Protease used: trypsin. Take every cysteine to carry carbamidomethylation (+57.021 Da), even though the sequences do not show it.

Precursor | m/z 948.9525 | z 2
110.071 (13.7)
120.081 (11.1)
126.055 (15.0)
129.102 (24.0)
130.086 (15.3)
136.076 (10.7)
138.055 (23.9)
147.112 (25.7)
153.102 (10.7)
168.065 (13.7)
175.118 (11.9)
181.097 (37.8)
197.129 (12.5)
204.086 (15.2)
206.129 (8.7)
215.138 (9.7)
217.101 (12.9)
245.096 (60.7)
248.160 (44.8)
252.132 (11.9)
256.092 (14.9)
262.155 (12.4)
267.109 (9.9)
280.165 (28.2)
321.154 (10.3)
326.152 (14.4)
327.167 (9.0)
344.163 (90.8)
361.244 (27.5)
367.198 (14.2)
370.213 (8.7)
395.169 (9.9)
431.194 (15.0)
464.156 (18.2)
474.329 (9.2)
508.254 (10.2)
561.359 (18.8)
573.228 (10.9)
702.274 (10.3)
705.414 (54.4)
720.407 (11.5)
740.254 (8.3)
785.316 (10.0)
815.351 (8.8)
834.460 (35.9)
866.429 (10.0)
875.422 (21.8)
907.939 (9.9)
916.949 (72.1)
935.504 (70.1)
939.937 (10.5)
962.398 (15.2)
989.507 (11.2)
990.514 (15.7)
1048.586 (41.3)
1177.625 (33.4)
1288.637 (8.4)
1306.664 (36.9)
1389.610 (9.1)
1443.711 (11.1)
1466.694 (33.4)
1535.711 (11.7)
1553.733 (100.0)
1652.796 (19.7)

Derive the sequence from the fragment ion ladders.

The precursor ion at m/z 948.9525 carries charge 2+, so its neutral mass is 1895.890 Da.

Start at 19.018 (water plus a proton) and follow the y series from the C-terminus:
y1 147.112: +128.094 = K
y2 248.160: +101.048 = T
y3 361.244: +113.084 = L/I
y4 474.329: +113.085 = L/I
y5 561.359: +87.030 = S
y7 705.414: +144.055 = a gap that may be G + S (this step gives no order)
y8 834.460: +129.046 = E
y9 935.504: +101.044 = T
y10 1048.586: +113.082 = L/I
y11 1177.625: +129.039 = E
y12 1306.664: +129.039 = E
y13 1466.694: +160.030 = C(+57.02)
y14 1553.733: +87.039 = S
y15 1652.796: +99.063 = V
Last y ion to MH+: 244.10 = a gap that may be F + P, or M(+15.99) + P (this step gives no order)

b series read N-terminus first; origin at a proton (1.007):
b2 245.096: +244.089 = a gap that may be D + E, or M(+15.99) + P (this step gives no order)
b3 344.163: +99.067 = V
b4 431.194: +87.031 = S
b ion 962.398: +531.204 = a gap (residues unknown)

Combined: [gap 244.089]VSCEELTE[gap 144.055]SLLTK. These steps give only the mass of each gap. Mass does not tell L from I, so L stands for either.

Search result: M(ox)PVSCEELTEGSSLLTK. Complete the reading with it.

M(ox)P weighs 244.088, for the gap of 244.089.
GS weighs 144.053, for the gap of 144.055.
The whole peptide comes to 1895.886 Da, against 1895.890 measured.

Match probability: 99%
Labelled peaks: 129.102 = y1-H2O, 130.086 = y1-NH3, 147.112 = y1, 181.097 = b2-CH4SO, 197.129 = PV internal, 215.138 = LT internal, 217.101 = a2, 245.096 = b2, 248.160 = y2, 280.165 = b3-CH4SO, 326.152 = b3-H2O, 344.163 = b3, 361.244 = y3, 367.198 = b4-CH4SO, 431.194 = b4, 474.329 = y4, 561.359 = y5, 702.274 = PVSCEE internal, 705.414 = y7, 785.316 = b7-CH4SO, 834.460 = y8, 866.429 = y16-H2O^2, 875.422 = y16^2, 916.949 = precursor-CH4SO^2, 935.504 = y9, 939.937 = precursor-H2O^2, 962.398 = b8, 1048.586 = y10, 1177.625 = y11, 1306.664 = y12, 1466.694 = y13, 1535.711 = y14-H2O, 1553.733 = y14, 1652.796 = y15